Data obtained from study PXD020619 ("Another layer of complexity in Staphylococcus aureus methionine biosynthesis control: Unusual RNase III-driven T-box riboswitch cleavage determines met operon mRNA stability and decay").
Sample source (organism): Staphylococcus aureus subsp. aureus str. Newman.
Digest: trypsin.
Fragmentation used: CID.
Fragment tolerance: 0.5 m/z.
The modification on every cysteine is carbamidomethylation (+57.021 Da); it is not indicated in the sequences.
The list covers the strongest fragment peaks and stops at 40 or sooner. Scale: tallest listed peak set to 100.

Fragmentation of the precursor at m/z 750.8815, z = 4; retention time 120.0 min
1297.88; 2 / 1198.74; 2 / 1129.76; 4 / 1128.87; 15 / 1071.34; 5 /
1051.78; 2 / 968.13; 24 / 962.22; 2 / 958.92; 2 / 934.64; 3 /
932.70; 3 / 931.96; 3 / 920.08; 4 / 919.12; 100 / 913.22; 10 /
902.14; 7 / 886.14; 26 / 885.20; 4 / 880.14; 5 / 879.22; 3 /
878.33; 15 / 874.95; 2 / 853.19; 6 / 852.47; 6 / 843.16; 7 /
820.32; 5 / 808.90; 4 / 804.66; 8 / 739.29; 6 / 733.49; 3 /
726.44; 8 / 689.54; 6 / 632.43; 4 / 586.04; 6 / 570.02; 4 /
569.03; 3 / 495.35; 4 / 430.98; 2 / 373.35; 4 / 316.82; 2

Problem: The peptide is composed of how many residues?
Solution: Its length is 24 residues.

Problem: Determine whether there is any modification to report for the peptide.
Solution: Yes, record a heavy SILAC label on R7, a heavy SILAC label on K15 and a heavy SILAC label on R24.

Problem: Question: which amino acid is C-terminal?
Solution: R, arginine.

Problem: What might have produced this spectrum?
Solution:
- VFVEDDR(+10)LTLVSLNK(+8)DYDDLHFYR(+10) (very strong, 99%)

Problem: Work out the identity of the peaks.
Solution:
316.82,y(4)^2
373.35,y(5)^2
495.35,y(3)
632.43,y(4)
808.90,y(12)^2
852.47,y(13)^2
886.14,y(21)^3
902.14,y(14)^2
913.22,y(22)-18^3 or y(22)-17^3
919.12,y(22)^3
931.96,b(16)^2
968.13,y(23)^3
1071.34,b(18)^2
1128.87,b(19)^2
1198.74,b(10)
1297.88,b(11)

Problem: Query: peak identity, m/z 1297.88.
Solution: m/z 1297.88 represents b(11), namely the first 11 residues (VFVEDDRLTLV), charge 1+.